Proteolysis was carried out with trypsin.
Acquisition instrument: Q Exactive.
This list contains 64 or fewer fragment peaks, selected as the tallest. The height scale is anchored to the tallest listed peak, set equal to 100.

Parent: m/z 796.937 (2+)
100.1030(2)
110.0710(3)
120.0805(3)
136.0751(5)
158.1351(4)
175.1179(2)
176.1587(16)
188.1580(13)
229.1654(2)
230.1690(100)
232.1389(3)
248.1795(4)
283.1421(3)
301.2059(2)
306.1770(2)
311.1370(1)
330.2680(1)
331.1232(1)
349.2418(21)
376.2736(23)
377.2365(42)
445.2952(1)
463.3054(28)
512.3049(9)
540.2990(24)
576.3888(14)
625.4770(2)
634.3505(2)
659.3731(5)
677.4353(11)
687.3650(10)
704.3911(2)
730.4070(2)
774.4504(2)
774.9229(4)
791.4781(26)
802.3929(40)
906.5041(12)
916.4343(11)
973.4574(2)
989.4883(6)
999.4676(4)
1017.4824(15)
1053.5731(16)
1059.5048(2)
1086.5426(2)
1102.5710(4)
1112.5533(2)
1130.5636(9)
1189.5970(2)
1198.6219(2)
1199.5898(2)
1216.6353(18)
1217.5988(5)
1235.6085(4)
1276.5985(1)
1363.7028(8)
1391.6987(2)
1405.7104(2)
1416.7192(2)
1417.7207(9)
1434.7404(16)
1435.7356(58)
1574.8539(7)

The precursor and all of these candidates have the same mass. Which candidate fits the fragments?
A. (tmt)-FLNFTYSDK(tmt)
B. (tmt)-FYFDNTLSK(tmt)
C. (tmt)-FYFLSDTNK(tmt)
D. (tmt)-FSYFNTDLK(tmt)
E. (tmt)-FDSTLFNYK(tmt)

B, namely (tmt)-FYFDNTLSK(tmt). Series b and y, matched ions: 5 for A, 16 for B, 8 for C, 5 for D and 4 for E.

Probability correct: 99%
What each peak is: 120.0805: F immonium; 136.0751: Y immonium; 230.1690: cleaved tag; 283.1421: int. YF-CO; 311.1370: int. YF; 331.1232: int. DNT; 349.2418: a1; 376.2736: y1; 377.2365: b1; 445.2952: y2-H2O; 463.3054: y2; 512.3049: a2; 540.2990: b2; 576.3888: y3; 659.3731: a3; 677.4353: y4; 687.3650: b3; 774.4504: y5-NH3; 791.4781: y5; 802.3929: b4; 906.5041: y6; 916.4343: b5; 989.4883: a6; 999.4676: b6-H2O; 1017.4824: b6; 1053.5731: y7; 1102.5710: a7; 1112.5533: b7-H2O; 1130.5636: b7; 1189.5970: a8; 1198.6219: y8-H2O; 1199.5898: b8-H2O; 1216.6353: y8; 1217.5988: b8